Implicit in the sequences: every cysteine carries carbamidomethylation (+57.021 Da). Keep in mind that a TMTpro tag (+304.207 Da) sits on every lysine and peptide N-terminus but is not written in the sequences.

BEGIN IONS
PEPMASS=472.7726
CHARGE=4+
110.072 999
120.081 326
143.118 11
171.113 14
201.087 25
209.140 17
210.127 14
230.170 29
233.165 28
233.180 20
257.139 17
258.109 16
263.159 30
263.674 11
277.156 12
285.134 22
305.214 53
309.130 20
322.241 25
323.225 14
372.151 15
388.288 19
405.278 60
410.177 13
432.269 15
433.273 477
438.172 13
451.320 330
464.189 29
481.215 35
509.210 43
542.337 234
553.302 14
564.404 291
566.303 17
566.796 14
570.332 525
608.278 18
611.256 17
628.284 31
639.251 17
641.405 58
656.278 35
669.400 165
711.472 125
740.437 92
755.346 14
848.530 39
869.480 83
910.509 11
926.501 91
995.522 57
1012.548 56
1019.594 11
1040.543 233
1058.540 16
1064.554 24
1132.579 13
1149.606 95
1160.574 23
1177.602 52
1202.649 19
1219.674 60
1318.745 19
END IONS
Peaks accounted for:
y1 +K 451.320
y2 +I 564.404
y3 +F 711.472
y4 +H 848.530
y6 +GN 1019.594
y8 +AE 1219.674
y9 +V 1318.745
b1 +Q 433.273
b2 +H 570.332
b3 +V 669.400
b4 +A 740.437
b5 +E 869.480
b6 +G 926.501
b7 +N 1040.543
b8 +H 1177.602
y7-NH3++ 566.303
y8-NH3 1202.649
b2-NH3 553.302
b2-NH3++ 277.156
b8-NH3 1160.574
a1 405.278
a2 542.337
a3 641.405
a7 1012.548
a8 1149.606
int VA-CO 143.118
int VA 171.113
int AE 201.087
int HF-CO 257.139
int AEG 258.109
int HF 285.134
int GNH 309.130
int AEGN 372.151
int EGNH 438.172
imm(H) 110.072
imm(F) 120.081
cleaved tag 305.214
Proposed peptide: QHVAEGNHFIK
Estimated confidence: very high
Other contenders: none found
Mods: only the fixed ones
Elemental formula: C73[13C]14H136N20[15N]4O22
Calculated mass: 1887.0612 Da
Precursor error: +0.0 ppm
Explained intensity: 89%
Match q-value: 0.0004
Protein match: Thioredoxin domain-containing protein 5 (TXNDC5, A0A9F2NA18)
Species: Python bivittatus
Observed mass: 1887.061 Da
Order taken from the database: none

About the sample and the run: Sample species: Python bivittatus. The sample: material: heart ventricle tissue; mixed: pooled feeding timepoints (TMT multiplex). Enzyme: trypsin. Tandem mass spectra were obtained on Q Exactive HF-X. Charge deconvolution was applied to those fragments whose charge was readable.